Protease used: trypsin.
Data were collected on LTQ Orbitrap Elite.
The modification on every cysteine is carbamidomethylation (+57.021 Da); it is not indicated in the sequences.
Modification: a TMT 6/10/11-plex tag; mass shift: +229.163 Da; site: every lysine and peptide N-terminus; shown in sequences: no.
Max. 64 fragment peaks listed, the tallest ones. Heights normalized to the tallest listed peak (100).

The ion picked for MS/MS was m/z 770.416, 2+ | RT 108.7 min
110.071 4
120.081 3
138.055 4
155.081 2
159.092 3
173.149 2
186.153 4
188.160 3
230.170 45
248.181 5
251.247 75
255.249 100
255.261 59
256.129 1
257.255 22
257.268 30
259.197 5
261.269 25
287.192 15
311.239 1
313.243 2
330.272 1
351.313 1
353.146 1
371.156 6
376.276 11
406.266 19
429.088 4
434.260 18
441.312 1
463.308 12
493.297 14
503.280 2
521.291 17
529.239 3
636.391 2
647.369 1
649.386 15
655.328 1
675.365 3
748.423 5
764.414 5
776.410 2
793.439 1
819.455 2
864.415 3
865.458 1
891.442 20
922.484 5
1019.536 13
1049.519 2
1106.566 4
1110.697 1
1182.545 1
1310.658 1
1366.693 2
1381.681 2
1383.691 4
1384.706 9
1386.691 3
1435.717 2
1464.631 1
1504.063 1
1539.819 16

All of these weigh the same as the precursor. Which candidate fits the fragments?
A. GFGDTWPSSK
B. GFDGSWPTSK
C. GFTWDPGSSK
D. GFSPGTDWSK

Which one? D, GFSPGTDWSK. In terms of matched b and y ions, the counts are 5 for A, 5 for B, 6 for C and 14 for D.

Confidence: 99%
Ions assigned: cleaved tag 230.170, b7 891.442, a2 406.266, b2 434.260, b3 521.291, parent 1539.819, y3 649.386, b1 287.192, a3 493.297, y7 1019.536, y2 463.308, y1 376.276, int PGTD 371.156, y6 922.484, a1 259.197, y4 764.414, a6 748.423, y8 1106.566, W immonium 159.092, F immonium 120.081, b5 675.365, b6 776.410, b3-H2O 503.280, y5 865.458, a5 647.369, int PGT 256.129